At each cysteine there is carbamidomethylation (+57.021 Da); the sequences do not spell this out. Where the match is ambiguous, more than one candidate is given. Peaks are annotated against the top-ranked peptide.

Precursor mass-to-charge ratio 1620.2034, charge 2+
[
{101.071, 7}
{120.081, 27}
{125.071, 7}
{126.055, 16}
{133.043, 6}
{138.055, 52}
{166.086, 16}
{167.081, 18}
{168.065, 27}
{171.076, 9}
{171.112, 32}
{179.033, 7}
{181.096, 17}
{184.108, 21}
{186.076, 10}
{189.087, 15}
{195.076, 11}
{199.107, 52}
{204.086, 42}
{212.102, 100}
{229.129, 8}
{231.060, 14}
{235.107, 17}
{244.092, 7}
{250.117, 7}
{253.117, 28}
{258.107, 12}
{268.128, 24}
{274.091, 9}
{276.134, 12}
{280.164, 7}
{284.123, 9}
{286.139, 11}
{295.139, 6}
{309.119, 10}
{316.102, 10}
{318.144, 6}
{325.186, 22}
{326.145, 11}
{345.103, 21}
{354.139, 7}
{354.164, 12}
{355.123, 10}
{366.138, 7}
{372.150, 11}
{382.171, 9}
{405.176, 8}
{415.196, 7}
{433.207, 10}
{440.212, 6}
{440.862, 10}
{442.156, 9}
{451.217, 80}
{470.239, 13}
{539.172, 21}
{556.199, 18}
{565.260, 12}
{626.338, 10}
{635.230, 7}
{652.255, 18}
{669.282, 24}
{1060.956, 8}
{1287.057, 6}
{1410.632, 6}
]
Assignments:
y4: 451.217
y2: 253.117
imm. F: 120.081
b6: 669.282
PTS-18 internal: 268.128
PNL internal: 325.186
b3: 345.103
b5-17: 539.172
b6-17: 652.255
b5: 556.199
y2-18: 235.107
y1: 166.086
b2: 231.060
PPFQ internal: 470.239
y3: 354.164
y5: 565.260
PTS internal: 286.139
QEN internal: 372.150
NPN internal: 326.145
PPFQR internal: 626.338
y4-18: 433.207
b4: 442.156
FQE internal: 405.176
imm. Q: 101.071
QEN-18 internal: 354.139
imm. C(cam): 133.043
Sequence: DDNPNLPPFQRPEAEAMCTSFQENPTSF
ID confidence: very likely, 90%
Close rivals: none close
Modifications: only the fixed ones
Calculated mass: 3238.3972 Da
Precursor mass error: -1.5 ppm
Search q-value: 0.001
Source protein: Albumin (Alb, P02770)
Residues: 131-158
Protein's organism: Rattus norvegicus

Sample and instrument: The material is from Rattus norvegicus. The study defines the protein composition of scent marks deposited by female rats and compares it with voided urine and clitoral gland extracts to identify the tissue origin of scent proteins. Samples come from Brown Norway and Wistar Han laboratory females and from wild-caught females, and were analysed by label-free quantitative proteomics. Recorded for this sample: method: nanoLC-MS/MS, data-dependent acquisition, label-free. The proteins were cleaved with trypsin.